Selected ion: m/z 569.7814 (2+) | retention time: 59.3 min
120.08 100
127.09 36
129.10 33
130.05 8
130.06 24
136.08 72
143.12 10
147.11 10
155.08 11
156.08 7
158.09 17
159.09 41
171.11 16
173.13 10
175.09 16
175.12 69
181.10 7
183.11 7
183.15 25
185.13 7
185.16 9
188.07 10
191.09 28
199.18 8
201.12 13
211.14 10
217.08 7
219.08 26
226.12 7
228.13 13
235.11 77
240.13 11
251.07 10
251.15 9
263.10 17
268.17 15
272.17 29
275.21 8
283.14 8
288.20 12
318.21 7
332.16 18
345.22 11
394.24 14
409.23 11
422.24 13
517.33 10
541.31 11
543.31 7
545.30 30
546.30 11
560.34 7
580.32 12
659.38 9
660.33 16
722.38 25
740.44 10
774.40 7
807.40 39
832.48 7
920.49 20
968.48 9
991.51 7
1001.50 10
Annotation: imm. F (120.08), b2-CH4SO (155.08), y1-NH3 (158.09), y1 (175.12), a2 (191.09), b2 (219.08), b3-CH4SO (268.17), y2 (288.20), b3 (332.16), y3 (345.22), y5 (545.30), y6 (660.33), y7 (807.40), y8 (920.49)
Candidate peptides:
1) M[Oxidation]ALFDAEGLR: confident, 99%
Elemental formula: C49H79N13O16S
Cleavages seen: 7 of 9
Neutral mass: 1137.548 Da

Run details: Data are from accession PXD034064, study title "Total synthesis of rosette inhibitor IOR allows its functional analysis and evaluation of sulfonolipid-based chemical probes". Proteolysis: trypsin.